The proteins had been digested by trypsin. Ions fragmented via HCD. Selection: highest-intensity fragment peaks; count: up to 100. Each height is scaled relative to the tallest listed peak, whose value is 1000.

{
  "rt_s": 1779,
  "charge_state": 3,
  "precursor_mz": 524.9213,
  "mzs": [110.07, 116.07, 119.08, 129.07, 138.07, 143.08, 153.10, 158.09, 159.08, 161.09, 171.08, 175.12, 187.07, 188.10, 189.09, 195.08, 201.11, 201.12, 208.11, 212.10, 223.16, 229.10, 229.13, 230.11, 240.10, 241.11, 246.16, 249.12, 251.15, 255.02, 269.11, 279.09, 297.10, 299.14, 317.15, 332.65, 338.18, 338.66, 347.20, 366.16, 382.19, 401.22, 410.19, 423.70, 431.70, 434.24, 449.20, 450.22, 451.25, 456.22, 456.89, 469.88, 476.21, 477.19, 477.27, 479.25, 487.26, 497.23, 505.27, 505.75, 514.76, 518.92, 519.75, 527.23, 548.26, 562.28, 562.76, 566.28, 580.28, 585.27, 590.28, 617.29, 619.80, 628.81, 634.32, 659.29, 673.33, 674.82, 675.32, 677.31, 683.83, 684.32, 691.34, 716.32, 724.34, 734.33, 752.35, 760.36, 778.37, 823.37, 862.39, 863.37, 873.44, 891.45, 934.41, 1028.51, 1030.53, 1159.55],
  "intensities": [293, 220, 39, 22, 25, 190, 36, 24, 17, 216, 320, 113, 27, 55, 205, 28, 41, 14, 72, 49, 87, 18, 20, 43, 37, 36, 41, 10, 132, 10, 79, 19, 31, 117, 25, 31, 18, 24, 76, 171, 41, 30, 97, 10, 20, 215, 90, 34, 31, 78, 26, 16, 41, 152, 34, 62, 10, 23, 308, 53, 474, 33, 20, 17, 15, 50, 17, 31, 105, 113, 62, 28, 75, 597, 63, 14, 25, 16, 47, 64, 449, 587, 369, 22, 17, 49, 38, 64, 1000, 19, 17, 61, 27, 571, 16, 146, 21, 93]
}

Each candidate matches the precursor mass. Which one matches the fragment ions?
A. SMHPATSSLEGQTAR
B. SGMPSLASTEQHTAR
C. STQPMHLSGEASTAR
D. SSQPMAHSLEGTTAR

Option C, STQPMHLSGEASTAR.

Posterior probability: 99%
Marked peaks:
110.07: imm H
158.09: y1-NH3
159.08: internal-AS
161.09: a2
171.08: b2-H2O
175.12: y1
187.07: internal-GE
189.09: b2
201.11: internal-PM-CO
201.12: internal-LS
212.10: internal-TQ-H2O
223.16: internal-HL-CO
229.10: internal-PM
229.13: y2-NH3
230.11: internal-TQ
241.11: internal-MH-CO
246.16: y2
251.15: internal-HL
269.11: internal-MH
299.14: b3-H2O
317.15: b3
332.65: b6-H2O^2
338.18: internal-HLS
347.20: y3
366.16: internal-PMH
382.19: internal-MHL
434.24: y4
487.26: y5-H2O
505.27: y5
505.75: y10-H2O^2
514.76: y10^2
518.92: p-H2O^3
527.23: b5-H2O
566.28: internal-PMHLS
580.28: y11^2
617.29: y6-NH3
619.80: y12-H2O^2
628.81: y12^2
634.32: y6
673.33: y7-H2O
683.83: y13-H2O^2
684.32: y13-NH3^2
691.34: y7
760.36: y8-H2O
778.37: y8
873.44: y9-H2O
891.45: y9
1028.51: y10
1159.55: y11